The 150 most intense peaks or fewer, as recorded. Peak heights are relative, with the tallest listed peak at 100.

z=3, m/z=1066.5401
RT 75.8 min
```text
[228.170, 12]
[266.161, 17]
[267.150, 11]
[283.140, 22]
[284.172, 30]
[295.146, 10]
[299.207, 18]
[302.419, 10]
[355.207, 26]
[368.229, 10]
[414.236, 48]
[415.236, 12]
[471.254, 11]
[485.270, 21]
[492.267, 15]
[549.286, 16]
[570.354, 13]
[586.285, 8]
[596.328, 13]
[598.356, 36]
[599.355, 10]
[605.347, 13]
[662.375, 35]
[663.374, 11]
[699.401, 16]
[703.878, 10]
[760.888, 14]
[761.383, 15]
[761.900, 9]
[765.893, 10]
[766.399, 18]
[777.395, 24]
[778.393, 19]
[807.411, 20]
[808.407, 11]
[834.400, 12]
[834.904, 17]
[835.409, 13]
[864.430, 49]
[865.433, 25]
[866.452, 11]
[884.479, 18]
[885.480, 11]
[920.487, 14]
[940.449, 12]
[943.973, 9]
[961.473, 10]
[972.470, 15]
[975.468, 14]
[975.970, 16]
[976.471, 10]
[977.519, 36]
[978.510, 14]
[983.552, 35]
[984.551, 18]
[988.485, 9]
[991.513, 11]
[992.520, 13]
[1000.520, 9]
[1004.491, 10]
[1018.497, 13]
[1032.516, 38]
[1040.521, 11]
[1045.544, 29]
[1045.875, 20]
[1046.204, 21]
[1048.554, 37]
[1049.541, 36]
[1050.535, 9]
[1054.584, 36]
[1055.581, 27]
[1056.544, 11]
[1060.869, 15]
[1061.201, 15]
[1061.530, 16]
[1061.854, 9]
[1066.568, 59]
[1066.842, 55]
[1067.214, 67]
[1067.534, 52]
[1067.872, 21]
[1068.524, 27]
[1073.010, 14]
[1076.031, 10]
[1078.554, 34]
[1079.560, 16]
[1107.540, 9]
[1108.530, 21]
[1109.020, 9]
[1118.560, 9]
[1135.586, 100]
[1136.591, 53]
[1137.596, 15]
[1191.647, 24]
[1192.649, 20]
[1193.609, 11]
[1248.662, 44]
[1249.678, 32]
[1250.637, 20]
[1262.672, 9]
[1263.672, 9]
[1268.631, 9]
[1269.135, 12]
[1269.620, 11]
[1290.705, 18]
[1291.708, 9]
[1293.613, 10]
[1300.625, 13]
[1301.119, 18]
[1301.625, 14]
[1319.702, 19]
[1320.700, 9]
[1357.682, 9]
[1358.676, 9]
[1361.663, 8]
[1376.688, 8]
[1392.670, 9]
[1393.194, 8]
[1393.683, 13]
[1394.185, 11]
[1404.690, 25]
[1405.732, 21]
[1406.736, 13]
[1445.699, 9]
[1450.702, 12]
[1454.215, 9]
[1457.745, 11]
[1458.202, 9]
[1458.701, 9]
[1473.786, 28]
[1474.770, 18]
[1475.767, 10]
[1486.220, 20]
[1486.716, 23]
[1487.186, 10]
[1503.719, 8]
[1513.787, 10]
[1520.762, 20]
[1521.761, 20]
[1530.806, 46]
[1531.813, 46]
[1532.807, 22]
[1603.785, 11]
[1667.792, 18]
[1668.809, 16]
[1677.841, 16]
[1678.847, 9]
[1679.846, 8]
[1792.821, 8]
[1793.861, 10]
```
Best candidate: KVADALTNAVAHVDDM[Oxidation]PNALSALSDLH[Carbamidomethyl]AHK [uncertain]; or KVADALTNAVAHVDDM[Oxidation]PNALSALSD[Carbamidomethyl]LHAHK [outside chance]
These differ only in where the modification sits.
Observed mass: 3196.598 Da
Peak identities for the leading candidate: 284.172 [y2], 355.207 [y3], 549.286 [y4], 662.375 [y5], 777.395 [y6], 864.430 [y7], 977.519 [y8], 1048.554 [y9], 1135.586 [y10], 1248.662 [y11], 1319.702 [y12], 1530.806 [y14], 765.893 [y14++], 1677.841 [y15], 1300.625 [y24++], 1392.670 [y26++], 228.170 [b2], 299.207 [b3], 414.236 [b4], 485.270 [b5], 598.356 [b6], 699.401 [b7], 884.479 [b9], 983.552 [b10], 1054.584 [b11], 1191.647 [b12], 596.328 [b12++], 1290.705 [b13], 1405.732 [b14], 1520.762 [b15], 760.888 [b15++], 1667.792 [b16], 834.400 [b16++], 975.468 [b19++], 1268.631 [b25++], 1457.745 [b28++], 266.161 [y2-H2O], 267.150 [y2-NH3], 1118.560 [y10-NH3], 1513.787 [y14-NH3], 1503.719 [b15-NH3], 1060.869 [prec-NH3+++], 283.140 [int PNA], 415.236 [b4 13C], 599.355 [b6 13C], 663.374 [y5 13C], 761.383 [b15++ 13C], 766.399 [y14++ 13C], 778.393 [y6 13C], 834.904 [b16++ 13C], 835.409 [b16++ 13C2], 865.433 [y7 13C], 885.480 [b9 13C], 975.970 [b19++ 13C], 976.471 [b19++ 13C2], 984.551 [b10 13C], 1055.581 [b11 13C], 1061.201 [prec-NH3+++ 13C], 1061.530 [prec-NH3+++ 13C2], 1136.591 [y10 13C], 1137.596 [y10 13C2], 1192.649 [b12 13C], 1269.135 [b25++ 13C], 1291.708 [b13 13C], 1301.119 [y24++ 13C], 1301.625 [y24++ 13C2], 1320.700 [y12 13C], 1406.736 [b14 13C], 1521.761 [b15 13C], 1531.813 [y14 13C], 1532.807 [y14 13C2], 1668.809 [b16 13C], 1678.847 [y15 13C], 1679.846 [y15 13C2]

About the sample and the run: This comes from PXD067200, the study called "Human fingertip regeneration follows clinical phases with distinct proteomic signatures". Sample from Homo sapiens. Conditions of this sample: material: wound fluid; clinical group: fingertip amputation wound; treatment: silicone finger cap. The proteins had been digested by trypsin. Spectrometer: Q Exactive HF.